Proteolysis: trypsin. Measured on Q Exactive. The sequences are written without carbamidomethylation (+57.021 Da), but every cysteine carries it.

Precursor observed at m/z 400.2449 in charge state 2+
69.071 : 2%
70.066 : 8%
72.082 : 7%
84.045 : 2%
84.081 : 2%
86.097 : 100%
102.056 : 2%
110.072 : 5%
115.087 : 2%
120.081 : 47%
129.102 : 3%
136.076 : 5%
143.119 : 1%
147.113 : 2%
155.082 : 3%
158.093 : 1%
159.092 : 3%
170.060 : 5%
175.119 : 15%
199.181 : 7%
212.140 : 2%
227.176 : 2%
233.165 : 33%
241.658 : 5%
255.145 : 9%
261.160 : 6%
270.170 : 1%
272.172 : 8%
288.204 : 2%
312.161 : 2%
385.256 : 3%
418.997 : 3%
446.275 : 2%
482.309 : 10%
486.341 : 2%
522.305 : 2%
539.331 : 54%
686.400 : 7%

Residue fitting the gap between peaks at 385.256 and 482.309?
With a residue mass of 97.053, proline (P) matches the gap of 97.053.

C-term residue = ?
R, arginine.

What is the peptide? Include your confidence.
IFGPLPR
Reliability: very high

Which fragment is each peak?
immonium L/I	86.097
y(5)	539.331
immonium F	120.081
a(2)	233.165
y(1)	175.119
y(4)	482.309
y(2)-NH3	255.145
immonium P	70.066
y(2)	272.172
y(6)	686.400
b(2)	261.160
y(4)++	241.658
y(3)	385.256
internal-GP	155.082
y(5)-NH3	522.305
y(5)++	270.170
y(1)-NH3	158.093

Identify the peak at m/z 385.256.
m/z 385.256 is y(3): the last 3 residues (LPR), charge 1+.